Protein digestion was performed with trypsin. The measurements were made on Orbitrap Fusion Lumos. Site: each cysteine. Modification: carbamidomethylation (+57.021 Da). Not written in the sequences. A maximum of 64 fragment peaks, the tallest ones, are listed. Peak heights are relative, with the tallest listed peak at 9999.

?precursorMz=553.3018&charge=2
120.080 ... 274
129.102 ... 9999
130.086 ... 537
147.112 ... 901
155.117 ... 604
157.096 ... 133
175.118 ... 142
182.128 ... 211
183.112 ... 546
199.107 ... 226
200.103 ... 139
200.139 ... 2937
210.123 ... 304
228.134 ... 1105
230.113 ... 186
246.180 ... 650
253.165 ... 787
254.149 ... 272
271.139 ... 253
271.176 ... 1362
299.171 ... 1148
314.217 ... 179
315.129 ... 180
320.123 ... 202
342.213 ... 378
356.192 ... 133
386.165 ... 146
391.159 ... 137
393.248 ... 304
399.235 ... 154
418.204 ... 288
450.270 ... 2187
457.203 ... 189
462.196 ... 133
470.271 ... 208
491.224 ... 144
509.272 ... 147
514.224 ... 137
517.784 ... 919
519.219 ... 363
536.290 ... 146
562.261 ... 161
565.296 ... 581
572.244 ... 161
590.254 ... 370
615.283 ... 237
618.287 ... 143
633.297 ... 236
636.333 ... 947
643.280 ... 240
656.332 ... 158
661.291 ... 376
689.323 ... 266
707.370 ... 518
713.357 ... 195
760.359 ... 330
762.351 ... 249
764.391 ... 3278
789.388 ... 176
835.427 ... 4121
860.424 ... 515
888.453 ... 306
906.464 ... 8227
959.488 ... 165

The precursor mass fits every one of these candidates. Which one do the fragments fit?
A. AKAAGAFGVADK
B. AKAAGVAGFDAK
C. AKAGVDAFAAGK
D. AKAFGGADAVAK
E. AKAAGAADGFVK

Answer: E

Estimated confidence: 0.99
Peak labels: {"imm. F": 120.080, "y1-H2O": 129.102, "y1-NH3": 130.086, "y1": 147.112, "b2-H2O": 182.128, "b2-NH3": 183.112, "internal-AAG": 200.103, "b2": 200.139, "y2": 246.180, "b3-H2O": 253.165, "b3-NH3": 254.149, "internal-AAGA": 271.139, "b3": 271.176, "a4": 314.217, "internal-GAAD": 315.129, "internal-DGF": 320.123, "b4": 342.213, "internal-ADGF": 391.159, "y3": 393.248, "b5": 399.235, "y4": 450.270, "b6": 470.271, "y11-NH3 2+": 509.272, "y11 2+": 517.784, "y5": 565.296, "y6": 636.333, "b8": 656.332, "y7": 707.370, "b9": 713.357, "y8": 764.391, "y9": 835.427, "b10": 860.424, "y10-H2O": 888.453, "y10": 906.464, "b11": 959.488}